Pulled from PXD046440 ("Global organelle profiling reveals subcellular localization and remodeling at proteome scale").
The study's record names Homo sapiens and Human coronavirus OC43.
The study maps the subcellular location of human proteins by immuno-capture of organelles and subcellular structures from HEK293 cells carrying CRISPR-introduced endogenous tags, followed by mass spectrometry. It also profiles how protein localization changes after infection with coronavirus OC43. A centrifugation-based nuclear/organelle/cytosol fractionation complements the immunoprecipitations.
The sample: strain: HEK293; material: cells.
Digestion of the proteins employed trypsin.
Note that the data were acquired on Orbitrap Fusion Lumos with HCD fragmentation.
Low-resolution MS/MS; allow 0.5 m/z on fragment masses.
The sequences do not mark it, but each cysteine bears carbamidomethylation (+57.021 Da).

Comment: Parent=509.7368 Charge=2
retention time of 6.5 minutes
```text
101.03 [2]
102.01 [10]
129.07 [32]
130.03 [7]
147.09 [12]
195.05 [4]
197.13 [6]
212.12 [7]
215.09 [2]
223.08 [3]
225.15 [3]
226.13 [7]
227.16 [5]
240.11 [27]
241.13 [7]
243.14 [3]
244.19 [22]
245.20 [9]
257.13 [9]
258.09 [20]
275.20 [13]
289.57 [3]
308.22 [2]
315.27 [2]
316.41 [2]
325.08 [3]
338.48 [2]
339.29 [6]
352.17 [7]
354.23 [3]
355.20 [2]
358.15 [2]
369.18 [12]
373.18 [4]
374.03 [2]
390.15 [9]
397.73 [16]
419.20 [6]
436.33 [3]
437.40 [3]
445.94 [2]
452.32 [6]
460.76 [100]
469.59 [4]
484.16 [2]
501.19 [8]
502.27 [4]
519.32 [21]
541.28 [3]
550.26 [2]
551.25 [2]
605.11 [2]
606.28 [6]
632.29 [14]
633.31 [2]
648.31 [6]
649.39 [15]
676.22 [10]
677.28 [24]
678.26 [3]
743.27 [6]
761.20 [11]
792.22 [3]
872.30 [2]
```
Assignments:
102.01  a1
129.07  y1-H2O
147.09  y1
240.11  b2-H2O
257.13  y2-H2O
258.09  b2
275.20  y2
369.18  b3-H2O
373.18  y3-NH3
390.15  y3
519.32  y4
632.29  y5
633.31  y5 isotope
743.27  y6-H2O
872.30  b7
Likeliest peptide: EQEIEDQK - 99%
Molecular formula: C41H67N11O19
Explained intensity: 34%
Backbone bonds with an ion: 6 of 7
Source protein: Serine palmitoyltransferase 1 (SPTLC1, O15269)
Protein's organism: Homo sapiens
Measured neutral mass: 1017.459 Da
Order taken from the database: E1-Q2